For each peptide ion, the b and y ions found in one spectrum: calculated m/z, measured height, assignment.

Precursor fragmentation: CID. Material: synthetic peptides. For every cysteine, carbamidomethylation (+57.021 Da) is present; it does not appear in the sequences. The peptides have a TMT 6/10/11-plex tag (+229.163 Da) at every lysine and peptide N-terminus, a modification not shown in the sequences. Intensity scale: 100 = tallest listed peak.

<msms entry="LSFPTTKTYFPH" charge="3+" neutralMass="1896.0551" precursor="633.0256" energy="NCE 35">
<data>
<ion mz="822.974" intensity="100" label="b10++"/>
<ion mz="749.440" intensity="36" label="b9++"/>
<ion mz="667.908" intensity="9" label="b8++"/>
<ion mz="253.130" intensity="7" label="y2"/>
<ion mz="617.384" intensity="6" label="b7++"/>
<ion mz="577.355" intensity="3" label="b3"/>
<ion mz="871.500" intensity="3" label="b11++"/>
<ion mz="400.198" intensity="2" label="y3"/>
<ion mz="612.335" intensity="2" label="y8++"/>
</data>
</msms>

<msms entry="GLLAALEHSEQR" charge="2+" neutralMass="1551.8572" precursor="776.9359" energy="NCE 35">
<data>
<ion mz="656.311" intensity="100" label="y5"/>
<ion mz="897.561" intensity="88" label="b7"/>
<ion mz="1040.512" intensity="64" label="y9"/>
<ion mz="584.397" intensity="56" label="b4"/>
<ion mz="898.438" intensity="56" label="y7"/>
<ion mz="513.360" intensity="52" label="b3"/>
<ion mz="400.276" intensity="48" label="b2"/>
<ion mz="655.434" intensity="48" label="b5"/>
<ion mz="969.475" intensity="48" label="y8"/>
<ion mz="1153.596" intensity="44" label="y10"/>
<ion mz="303.178" intensity="36" label="y2"/>
<ion mz="689.880" intensity="32" label="b11++"/>
<ion mz="1250.694" intensity="28" label="b10"/>
<ion mz="1034.620" intensity="24" label="b8"/>
<ion mz="287.192" intensity="20" label="b1"/>
<ion mz="625.851" intensity="20" label="b10++"/>
<ion mz="785.354" intensity="20" label="y6"/>
<ion mz="517.813" intensity="16" label="b8++"/>
<ion mz="519.252" intensity="16" label="y4"/>
<ion mz="1378.753" intensity="16" label="b11"/>
<ion mz="485.241" intensity="12" label="y8++"/>
<ion mz="1121.652" intensity="12" label="b9"/>
<ion mz="1266.680" intensity="12" label="y11"/>
<ion mz="432.220" intensity="8" label="y3"/>
<ion mz="561.329" intensity="8" label="b9++"/>
<ion mz="520.760" intensity="4" label="y9++"/>
<ion mz="577.302" intensity="4" label="y10++"/>
</data>
</msms>

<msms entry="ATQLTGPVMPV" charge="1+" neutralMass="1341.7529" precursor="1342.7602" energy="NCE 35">
<data>
<ion mz="1128.628" intensity="100" label="b9"/>
<ion mz="997.588" intensity="60" label="b8"/>
<ion mz="744.445" intensity="26" label="b5"/>
<ion mz="801.467" intensity="22" label="b6"/>
<ion mz="643.398" intensity="14" label="b4"/>
<ion mz="530.314" intensity="10" label="b3"/>
<ion mz="700.370" intensity="5" label="y7"/>
<ion mz="898.520" intensity="4" label="b7"/>
<ion mz="1225.681" intensity="3" label="b10"/>
<ion mz="599.322" intensity="1" label="y6"/>
</data>
</msms>

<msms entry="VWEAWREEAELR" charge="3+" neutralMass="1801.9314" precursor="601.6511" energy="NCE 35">
<data>
<ion mz="758.375" intensity="100" label="b10++"/>
<ion mz="580.296" intensity="93" label="y9++"/>
<ion mz="288.203" intensity="43" label="y2"/>
<ion mz="644.361" intensity="39" label="b3"/>
<ion mz="814.917" intensity="35" label="b11++"/>
<ion mz="693.854" intensity="19" label="b9++"/>
<ion mz="658.335" intensity="17" label="b8++"/>
<ion mz="715.398" intensity="17" label="b4"/>
<ion mz="737.857" intensity="17" label="y11++"/>
<ion mz="488.283" intensity="16" label="y4"/>
<ion mz="746.368" intensity="13" label="y6"/>
<ion mz="529.293" intensity="11" label="b6++"/>
<ion mz="515.318" intensity="9" label="b2"/>
<ion mz="617.325" intensity="9" label="y5"/>
<ion mz="329.239" intensity="8" label="b1"/>
<ion mz="175.119" intensity="4" label="y1"/>
<ion mz="544.778" intensity="4" label="y8++"/>
<ion mz="593.814" intensity="4" label="b7++"/>
<ion mz="901.477" intensity="4" label="b5"/>
<ion mz="309.166" intensity="2" label="y5++"/>
<ion mz="417.246" intensity="2" label="y3"/>
<ion mz="902.469" intensity="1" label="y7"/>
</data>
</msms>